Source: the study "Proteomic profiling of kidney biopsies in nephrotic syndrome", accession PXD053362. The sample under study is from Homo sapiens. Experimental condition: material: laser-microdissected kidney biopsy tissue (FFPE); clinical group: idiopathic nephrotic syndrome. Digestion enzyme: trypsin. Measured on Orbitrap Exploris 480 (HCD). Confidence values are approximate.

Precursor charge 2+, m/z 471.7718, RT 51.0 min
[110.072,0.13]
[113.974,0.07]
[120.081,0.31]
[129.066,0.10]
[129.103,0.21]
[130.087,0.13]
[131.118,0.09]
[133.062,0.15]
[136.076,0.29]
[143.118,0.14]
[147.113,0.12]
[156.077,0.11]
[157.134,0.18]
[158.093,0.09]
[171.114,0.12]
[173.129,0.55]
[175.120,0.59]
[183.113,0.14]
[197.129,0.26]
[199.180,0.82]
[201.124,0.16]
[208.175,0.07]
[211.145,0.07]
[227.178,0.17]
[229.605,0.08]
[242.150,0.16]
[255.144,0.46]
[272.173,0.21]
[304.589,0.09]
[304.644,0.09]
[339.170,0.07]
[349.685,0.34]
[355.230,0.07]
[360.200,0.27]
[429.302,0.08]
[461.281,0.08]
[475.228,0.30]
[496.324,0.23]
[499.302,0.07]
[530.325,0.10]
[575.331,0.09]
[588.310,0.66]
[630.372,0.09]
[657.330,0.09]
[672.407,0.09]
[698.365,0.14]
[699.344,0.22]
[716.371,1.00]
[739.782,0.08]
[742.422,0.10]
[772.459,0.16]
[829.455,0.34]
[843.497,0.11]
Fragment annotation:
716.37: y6
199.18: a2
588.31: y5
175.12: y1
349.69: y6-H2O 2+
829.46: y7
475.23: y4
360.20: y3
699.34: y6-NH3
227.18: b2
242.15: int LQ
698.37: y6-H2O
158.09: y1-NH3
229.61: y4-NH3 2+
Candidates:
1. ILQIDNAR (0.50)
2. LLQIDNAR (0.50)
The I/L forms fit the peaks equally well.